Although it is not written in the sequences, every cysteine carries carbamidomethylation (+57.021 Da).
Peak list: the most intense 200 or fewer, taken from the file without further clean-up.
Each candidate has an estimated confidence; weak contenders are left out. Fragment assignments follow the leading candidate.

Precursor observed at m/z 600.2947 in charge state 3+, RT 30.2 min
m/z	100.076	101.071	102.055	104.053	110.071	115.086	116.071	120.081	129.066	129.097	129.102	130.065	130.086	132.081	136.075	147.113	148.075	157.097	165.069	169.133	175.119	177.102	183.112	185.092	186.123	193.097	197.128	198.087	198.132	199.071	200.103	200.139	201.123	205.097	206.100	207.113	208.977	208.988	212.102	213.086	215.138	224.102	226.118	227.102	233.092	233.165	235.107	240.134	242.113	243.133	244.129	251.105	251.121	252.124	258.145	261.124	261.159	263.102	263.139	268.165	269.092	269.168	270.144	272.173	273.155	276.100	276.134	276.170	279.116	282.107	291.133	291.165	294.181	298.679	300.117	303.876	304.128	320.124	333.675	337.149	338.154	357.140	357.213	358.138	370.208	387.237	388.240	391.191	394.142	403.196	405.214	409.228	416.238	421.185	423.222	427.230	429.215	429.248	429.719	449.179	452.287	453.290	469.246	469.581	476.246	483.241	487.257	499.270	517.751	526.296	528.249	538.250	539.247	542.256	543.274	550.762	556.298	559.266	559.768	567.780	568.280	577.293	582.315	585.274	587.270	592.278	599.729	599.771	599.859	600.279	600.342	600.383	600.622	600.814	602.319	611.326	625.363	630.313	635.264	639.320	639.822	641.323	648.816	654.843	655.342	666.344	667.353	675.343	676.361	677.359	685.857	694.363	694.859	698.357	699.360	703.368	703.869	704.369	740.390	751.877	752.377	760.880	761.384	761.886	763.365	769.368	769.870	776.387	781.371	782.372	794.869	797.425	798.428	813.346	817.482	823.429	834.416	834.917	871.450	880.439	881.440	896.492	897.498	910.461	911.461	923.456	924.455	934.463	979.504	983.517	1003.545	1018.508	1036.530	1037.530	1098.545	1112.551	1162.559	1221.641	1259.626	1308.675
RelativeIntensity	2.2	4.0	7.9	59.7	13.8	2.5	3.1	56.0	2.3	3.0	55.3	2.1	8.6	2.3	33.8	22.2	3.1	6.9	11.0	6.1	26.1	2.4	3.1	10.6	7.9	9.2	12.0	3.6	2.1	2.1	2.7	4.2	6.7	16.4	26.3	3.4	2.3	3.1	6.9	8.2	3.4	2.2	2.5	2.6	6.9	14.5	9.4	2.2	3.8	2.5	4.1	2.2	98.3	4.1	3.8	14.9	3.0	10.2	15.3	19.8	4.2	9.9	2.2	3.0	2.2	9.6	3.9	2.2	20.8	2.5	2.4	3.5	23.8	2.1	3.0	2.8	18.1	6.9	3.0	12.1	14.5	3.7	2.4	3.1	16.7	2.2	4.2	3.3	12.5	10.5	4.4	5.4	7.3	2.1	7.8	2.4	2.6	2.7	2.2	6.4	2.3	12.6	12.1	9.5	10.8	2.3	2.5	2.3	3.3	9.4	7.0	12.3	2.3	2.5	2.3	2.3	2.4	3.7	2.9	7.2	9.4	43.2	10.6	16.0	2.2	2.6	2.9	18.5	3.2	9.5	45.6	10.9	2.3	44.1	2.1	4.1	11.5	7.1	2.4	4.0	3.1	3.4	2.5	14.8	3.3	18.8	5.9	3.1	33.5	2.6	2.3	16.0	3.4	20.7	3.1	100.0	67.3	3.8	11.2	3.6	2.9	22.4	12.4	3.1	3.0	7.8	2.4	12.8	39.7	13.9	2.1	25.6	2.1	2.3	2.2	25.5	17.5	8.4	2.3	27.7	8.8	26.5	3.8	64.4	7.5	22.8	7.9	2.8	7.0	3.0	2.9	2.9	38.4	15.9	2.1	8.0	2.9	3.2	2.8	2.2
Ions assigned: y1 = 147.113, y2 = 294.181, y3 = 423.222, y4 = 538.250, y5 = 666.344, y5^2 = 333.675, y6 = 781.371, y6^2 = 391.191, y7 = 880.439, y8 = 979.504, y9 = 1036.530, y11 = 1221.641, y11^2 = 611.326, y12 = 1308.675, y12^2 = 654.843, y13^2 = 703.368, y13^3 = 469.246, y14^2 = 760.880, y15^2 = 834.416, b2 = 279.116, b3 = 394.142, b10 = 1018.508, y1-H2O = 129.102, y1-NH3 = 130.086, y2-H2O = 276.170, y3-H2O = 405.214, y6-H2O = 763.365, y11-H2O^2 = 602.319, y13-H2O^2 = 694.363, y14-H2O^2 = 751.877, a2 = 251.121, int. GV = 157.097, int. PS = 185.092, int. GK = 186.123, int. DP = 213.086, int. PSG-H2O = 224.102, int. FD-CO = 235.107, int. PSG = 242.113, int. N(deam)K = 244.129, int. FD = 263.102, int. SGK = 273.155, int. DPS-H2O = 282.107, int. DPS = 300.117, int. DPSG = 357.140, int. PSGK = 370.208, int. PSGKG = 427.230, int. PSGKGV = 526.296, E immonium = 102.055, M immonium = 104.053, F immonium = 120.081, a2 isotope = 252.124, y13^3 isotope = 469.581, y12^2 isotope = 655.342, y5 isotope = 667.353, y13-H2O^2 isotope = 694.859, y13^2 isotope = 703.869, y13^2 2nd isotope = 704.369, y14-H2O^2 isotope = 752.377, y14^2 isotope = 761.384, y14^2 2nd isotope = 761.886, y6 isotope = 782.372, y15^2 isotope = 834.917, y7 isotope = 881.440, y9 isotope = 1037.530
Peptide: MFDPSGKGVVN(deam)KDEFK - 0.99
Mods: deamidation on N11 | Chemical formula: C80H123N19O26S | Theoretical neutral mass: 1797.8607 Da | Precursor error: +0.9 ppm | Matched intensity: 48% | Backbone bonds with an ion: 14 of 15 | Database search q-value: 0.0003 | Protein match: Myosin regulatory light chain 2, atrial isoform (MYL7, Q01449) | Species: Homo sapiens

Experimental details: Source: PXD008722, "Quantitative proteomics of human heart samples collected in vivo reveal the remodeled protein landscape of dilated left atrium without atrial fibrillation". Sample source (organism): Homo sapiens. The protease used was trypsin. These are HCD spectra acquired on Q Exactive.